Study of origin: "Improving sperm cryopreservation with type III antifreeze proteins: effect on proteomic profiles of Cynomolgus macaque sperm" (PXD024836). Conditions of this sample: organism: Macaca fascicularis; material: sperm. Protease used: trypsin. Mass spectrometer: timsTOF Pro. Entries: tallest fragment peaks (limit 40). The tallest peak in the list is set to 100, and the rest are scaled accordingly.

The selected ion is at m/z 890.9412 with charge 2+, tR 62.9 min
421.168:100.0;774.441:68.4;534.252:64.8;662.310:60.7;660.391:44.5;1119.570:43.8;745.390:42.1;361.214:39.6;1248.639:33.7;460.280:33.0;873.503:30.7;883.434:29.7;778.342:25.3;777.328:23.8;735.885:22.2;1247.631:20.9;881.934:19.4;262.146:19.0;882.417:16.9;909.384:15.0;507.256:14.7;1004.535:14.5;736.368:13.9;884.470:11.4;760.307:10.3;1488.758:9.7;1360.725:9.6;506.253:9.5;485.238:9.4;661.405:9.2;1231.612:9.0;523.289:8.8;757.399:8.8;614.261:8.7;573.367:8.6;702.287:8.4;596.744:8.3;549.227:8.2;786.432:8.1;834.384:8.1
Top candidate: YEQLQDMVNSLVVSR
How sure: secure, 99%
Calculated mass: 1779.8825 Da
Intensity explained: 73%
Backbone bonds with an ion: 12 of 14
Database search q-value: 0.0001
Neutral mass: 1779.868 Da
Annotation: 262.146 [y2]; 361.214 [y3]; 460.280 [y4]; 573.367 [y5]; 660.391 [y6]; 774.441 [y7]; 873.503 [y8]; 1004.535 [y9]; 1119.570 [y10]; 1247.631 [y11]; 1360.725 [y12]; 1488.758 [y13]; 421.168 [b3]; 534.252 [b4]; 662.310 [b5]; 777.328 [b6]; 757.399 [y7-NH3]; 735.885 [y13-H2O^2]; 736.368 [y13-NH3^2]; 760.307 [b6-NH3]; 506.253 [a4]; 881.934 [p-H2O^2]; 882.417 [p-NH3^2]